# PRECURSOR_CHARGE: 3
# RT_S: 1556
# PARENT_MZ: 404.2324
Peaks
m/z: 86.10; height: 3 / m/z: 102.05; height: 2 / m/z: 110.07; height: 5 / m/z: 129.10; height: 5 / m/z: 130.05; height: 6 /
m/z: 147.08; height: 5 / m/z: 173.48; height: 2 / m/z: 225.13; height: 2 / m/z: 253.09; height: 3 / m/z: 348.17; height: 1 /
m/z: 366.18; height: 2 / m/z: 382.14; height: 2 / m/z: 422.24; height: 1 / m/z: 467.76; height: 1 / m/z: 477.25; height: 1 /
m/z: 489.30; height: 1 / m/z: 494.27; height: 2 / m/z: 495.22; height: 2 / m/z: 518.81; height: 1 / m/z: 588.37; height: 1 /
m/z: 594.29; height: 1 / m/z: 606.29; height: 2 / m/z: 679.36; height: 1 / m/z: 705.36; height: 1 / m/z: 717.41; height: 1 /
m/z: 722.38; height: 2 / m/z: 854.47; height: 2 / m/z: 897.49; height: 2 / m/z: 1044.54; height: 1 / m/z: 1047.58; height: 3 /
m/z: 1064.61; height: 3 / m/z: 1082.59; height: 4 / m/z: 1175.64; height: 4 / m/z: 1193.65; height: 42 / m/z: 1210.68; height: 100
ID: KLDHEVKTLQ
Confidence: confident, 99%
Other contenders: none close
Modified residues: none
Monoisotopic mass: 1209.6717 Da
Share of listed intensity explained: 69%
Cleavages seen: 6 of 9
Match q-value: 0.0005
Source protein: Biogenesis of lysosome-related organelles complex 1 subunit 1 (BLOC1S1, P78537)
Species: Homo sapiens
Order not fixed by the main ion series: L2-D3, K7-L9
Fragment ions:
86.10: Imm-L/I
102.05: Imm-E
110.07: Imm-H
130.05: y1-NH3
147.08: y1
366.18: int(LDH)
382.14: int(DHE)
467.76: b8-NH3²⁺
477.25: b4-NH3
489.30: y4
494.27: b4
495.22: int(LDHE)
588.37: y5
606.29: b5-NH3
705.36: b6-NH3
717.41: y6
722.38: b6
854.47: y7
1047.58: b9-NH3
1064.61: b9
1082.59: y9
1210.68: precursor

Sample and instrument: The analysed material came from Homo sapiens. The sample: run type: fraction series; strain: SK-N-MC expressing HLA-A*02:01; material: cells; health: Ewing sarcoma; treatment: untreated; extract: HLA class I peptides (bb7.2 immunoprecipitation); fraction: 1. The peptides were measured without protease digestion. Analysis was carried out on Orbitrap Fusion.